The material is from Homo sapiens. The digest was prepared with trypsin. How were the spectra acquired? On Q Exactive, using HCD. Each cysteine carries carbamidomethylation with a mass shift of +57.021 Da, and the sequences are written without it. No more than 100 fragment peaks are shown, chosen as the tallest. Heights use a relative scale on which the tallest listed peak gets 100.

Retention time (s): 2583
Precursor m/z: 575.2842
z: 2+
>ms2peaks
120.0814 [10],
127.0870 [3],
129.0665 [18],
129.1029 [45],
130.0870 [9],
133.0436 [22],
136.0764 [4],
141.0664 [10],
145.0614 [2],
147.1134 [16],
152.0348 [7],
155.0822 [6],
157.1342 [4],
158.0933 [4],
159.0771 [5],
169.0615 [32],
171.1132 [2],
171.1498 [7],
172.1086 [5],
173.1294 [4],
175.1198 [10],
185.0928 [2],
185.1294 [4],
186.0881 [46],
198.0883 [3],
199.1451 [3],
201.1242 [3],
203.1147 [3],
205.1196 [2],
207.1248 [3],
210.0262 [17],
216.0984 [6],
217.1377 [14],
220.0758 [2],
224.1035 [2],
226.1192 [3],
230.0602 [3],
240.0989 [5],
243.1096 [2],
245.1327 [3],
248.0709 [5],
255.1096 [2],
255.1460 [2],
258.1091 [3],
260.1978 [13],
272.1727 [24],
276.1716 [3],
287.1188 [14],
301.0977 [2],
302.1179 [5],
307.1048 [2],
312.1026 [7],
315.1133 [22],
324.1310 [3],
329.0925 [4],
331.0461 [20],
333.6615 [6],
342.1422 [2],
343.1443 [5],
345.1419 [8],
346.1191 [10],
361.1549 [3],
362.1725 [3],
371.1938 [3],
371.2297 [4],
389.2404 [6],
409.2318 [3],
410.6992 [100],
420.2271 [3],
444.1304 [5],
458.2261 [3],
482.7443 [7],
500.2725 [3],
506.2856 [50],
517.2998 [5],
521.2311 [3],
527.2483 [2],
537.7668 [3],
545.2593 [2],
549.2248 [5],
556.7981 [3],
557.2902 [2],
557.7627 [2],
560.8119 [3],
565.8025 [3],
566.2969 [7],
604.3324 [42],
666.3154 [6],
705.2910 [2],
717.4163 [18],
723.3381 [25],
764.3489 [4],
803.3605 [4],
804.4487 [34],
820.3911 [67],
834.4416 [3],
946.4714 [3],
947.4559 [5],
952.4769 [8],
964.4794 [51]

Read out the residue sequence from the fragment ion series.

The precursor ion (m/z 575.2842, charge 2+) has a neutral mass of 1148.554 Da.

Beginning at water plus a proton (19.018), read the y ions from the C-terminus:
y1 147.1134: +128.0956 = K
y2 260.1978: +113.0844 = L/I
y3 389.2404: +129.0426 = E
y4 517.2998: +128.0594 = Q
y5 604.3324: +87.0326 = S
y6 717.4163: +113.0839 = L/I
y7 804.4487: +87.0324 = S
y8 964.4794: +160.0307 = C(+57.02)
Delta mass, final y ion to intact peptide (MH+): 185.08 = a gap that could be A + N, or G + Q

We read the b series from the N-terminus, starting from a proton (1.007):
b2 186.0881: +185.0808 = a gap that could be A + N, or G + Q
b3 346.1191: +160.0310 = C(+57.02)

That gives {185.0808}CSLSQELK; these steps do not settle the rest. L is written for L/I.

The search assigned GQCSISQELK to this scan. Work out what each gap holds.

- GQ: calculated 185.080, observed 185.0808
Its calculated mass is 1148.550 Da, and the precursor gives 1148.554.

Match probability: 0.99
Peak identities: y1 at 147.11 | y2 at 260.20 | y3 at 389.24 | y4 at 517.30 | y5 at 604.33 | y6 at 717.42 | y7 at 804.45 | y8 at 964.48 | y8^2+ at 482.74 | b2 at 186.09 | b3 at 346.12 | y1-H2O at 129.10 | y1-NH3 at 130.09 | y3-H2O at 371.23 | y4-NH3 at 500.27 | y8-H2O at 946.47 | y8-NH3 at 947.46 | y9-H2O^2+ at 537.77 | b2-NH3 at 169.06 | b3-NH3 at 329.09 | a2 at 158.09 | internal CSI-H2O at 343.14 | internal SQE at 345.14 | internal CSI at 361.15 | internal QEL at 371.19 | internal ISQE at 458.23 | imm C(cam) at 133.04